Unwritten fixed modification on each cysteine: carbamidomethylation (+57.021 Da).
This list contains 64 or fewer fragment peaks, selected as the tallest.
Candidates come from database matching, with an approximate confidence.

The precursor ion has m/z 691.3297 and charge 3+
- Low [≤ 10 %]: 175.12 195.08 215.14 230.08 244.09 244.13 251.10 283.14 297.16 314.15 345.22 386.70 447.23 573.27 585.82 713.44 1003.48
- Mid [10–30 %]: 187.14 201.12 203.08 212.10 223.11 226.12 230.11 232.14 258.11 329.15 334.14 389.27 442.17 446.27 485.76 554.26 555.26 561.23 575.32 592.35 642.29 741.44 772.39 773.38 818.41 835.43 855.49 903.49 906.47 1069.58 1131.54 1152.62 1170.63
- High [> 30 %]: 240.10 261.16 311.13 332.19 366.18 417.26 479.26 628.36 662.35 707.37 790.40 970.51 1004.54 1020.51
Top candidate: EQAMLSYTQNAQDLFANK
Assignment confidence: 99%
Chemical formula: C89H138N24O31S
Calculated mass: 2070.9681 Da
Mass error: -0.4 ppm
Explained intensity: 48%
Bond coverage: 11 of 17
Source protein: BNR/Asp-box repeat domain protein (SPO2210, Q5LRB9)
Location: 302-319
Organism: Ruegeria pomeroyi
Measured neutral mass: 2070.967 Da
Order not fixed by the main ion series: E1-Q2, M4-L5, S6-Q9, N17-K18
Peak assignments: 261.16 y2; 332.19 y3; 479.26 y4; 592.35 y5; 707.37 y6; 835.43 y7; 906.47 y8; 1020.51 y9; 258.11 b2; 329.15 b3; 573.27 b5; 244.13 y2-NH3; 575.32 y5-NH3; 818.41 y7-NH3; 1003.48 y9-NH3; 1131.54 y10-NH3; 240.10 b2-H2O; 311.13 b3-H2O; 442.17 b4-H2O; 555.26 b5-H2O; 642.29 b6-H2O; 230.11 a2; 201.12 internal-LS; 203.08 internal-AM; 223.11 internal-SY-CO; 244.09 internal-QD; 251.10 internal-SY; 314.15 internal-QNA
Probable co-eluting peptide: RFLPNLNDVTLQSETLGR (3+, m/z 691.71): 175.12 y1; 232.14 y2; 345.22 y3; 417.26 b3; 446.27 y4; 628.36 b5; 662.35 y6; 741.44 b6; 790.40 y7; 855.49 b7; 903.49 y8; 970.51 b8; 1004.54 y9; 1069.58 b9; 1170.63 b10

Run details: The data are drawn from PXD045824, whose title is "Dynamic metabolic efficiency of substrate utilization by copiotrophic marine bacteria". Species listed for the study: Alteromonas macleodii and Ruegeria pomeroyi DSS-3. Sample details: strain: DSS-3; material: cells; medium: glucose + acetate. The digestion used trypsin. These spectra were measured on Orbitrap Fusion.